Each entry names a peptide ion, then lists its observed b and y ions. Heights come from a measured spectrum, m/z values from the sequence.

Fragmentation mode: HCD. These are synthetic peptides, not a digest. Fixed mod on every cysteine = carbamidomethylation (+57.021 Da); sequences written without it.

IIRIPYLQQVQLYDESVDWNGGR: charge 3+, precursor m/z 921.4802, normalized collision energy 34
589.284;10000 "y5"
1297.544;5801 "y11"
869.561;5298 "b7"
1134.481;4900 "y10"
756.477;4800 "b6"
997.619;4600 "b8"
890.411;4399 "y8"
1019.454;4399 "y9"
704.311;4299 "y6"
1125.678;3501 "b9"
383.277;3101 "b3"
496.361;2400 "b4"
499.313;2400 "b8++"
563.343;2300 "b9++"
1410.628;2300 "y12"
1224.746;2100 "b10"
803.379;2000 "y7"
403.205;1700 "y4"
1352.805;1600 "b11"
289.162;1500 "y3"
1538.687;1200 "y13"
175.119;1100 "y1"
612.877;1000 "b10++"
435.284;800 "b7++"
227.175;400 "b2"
232.140;400 "y2"
297.210;400 "b5++"
378.742;400 "b6++"
676.906;400 "b11++"
733.448;400 "b12++"
1465.889;400 "b12"
1637.755;400 "y14"
593.413;200 "b5"

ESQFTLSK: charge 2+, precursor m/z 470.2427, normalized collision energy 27
595.345;10000 "y5"
448.277;9902 "y4"
234.145;7900 "y2"
347.229;5098 "y3"
723.404;2300 "y6"
147.113;1801 "y1"
810.436;1000 "y7"
362.205;900 "y6++"
217.082;600 "b2"
405.721;400 "y7++"
345.140;200 "b3"

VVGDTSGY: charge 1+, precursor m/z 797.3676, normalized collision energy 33
199.144;10000 "b2"
239.103;5698 "y2"
326.135;5698 "y3"
371.193;5000 "b4"
182.081;4500 "y1"
472.240;3000 "b5"
256.166;1899 "b3"
427.182;1899 "y4"
599.231;1801 "y6"
698.299;1600 "y7"
616.294;1000 "b7"
559.272;500 "b6"
542.209;400 "y5"

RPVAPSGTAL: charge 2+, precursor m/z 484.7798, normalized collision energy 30
766.421;10000 "b8"
837.458;7300 "b9"
203.139;5200 "y2"
132.102;4700 "y1"
424.267;4600 "b4"
665.373;4500 "b7"
383.714;2500 "b8++"
608.352;2300 "b6"
361.208;1801 "y4"
353.230;1100 "b3"
545.293;600 "y6"
254.161;400 "b2"
261.163;400 "b5++"
304.679;400 "b6++"
304.187;200 "y3"
333.190;200 "b7++"
521.319;200 "b5"
616.330;200 "y7"

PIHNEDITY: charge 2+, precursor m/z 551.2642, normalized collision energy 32
706.315;10000 "b6"
182.081;8599 "y1"
283.129;4900 "y2"
353.661;4299 "b6++"
819.400;3899 "b7"
348.203;1300 "b3"
591.289;1300 "b5"
920.447;900 "b8"
396.213;800 "y3"
460.727;800 "b8++"
462.246;800 "b4"
296.148;400 "b5++"
211.144;300 "b2"
410.203;200 "b7++"

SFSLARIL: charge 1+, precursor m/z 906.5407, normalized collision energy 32
662.362;10000 "b6"
322.140;5801 "b3"
235.108;2800 "b2"
775.446;2700 "b7"
435.224;2000 "b4"
506.261;1600 "b5"
401.287;1100 "y3"
245.186;700 "y2"
585.408;700 "y5"
672.440;700 "y6"
472.324;600 "y4"

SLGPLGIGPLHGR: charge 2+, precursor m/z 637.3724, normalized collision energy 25
537.314;10000 "y11++"
636.358;5801 "y6"
508.804;3999 "y10++"
806.463;3000 "y8"
579.336;1400 "y5"
749.442;1300 "y7"
638.387;1100 "b7"
232.140;1000 "y2"
1073.621;1000 "y11"
369.199;600 "y3"
525.303;600 "b6"
1042.604;600 "b11"
468.282;500 "b5"
593.856;500 "y12++"
919.547;500 "y9"
201.123;400 "b2"
403.735;400 "y8++"
1016.600;400 "y10"
258.145;300 "b3"
695.409;300 "b8"
355.198;200 "b4"
905.545;200 "b10"
175.119;100 "y1"
460.277;100 "y9++"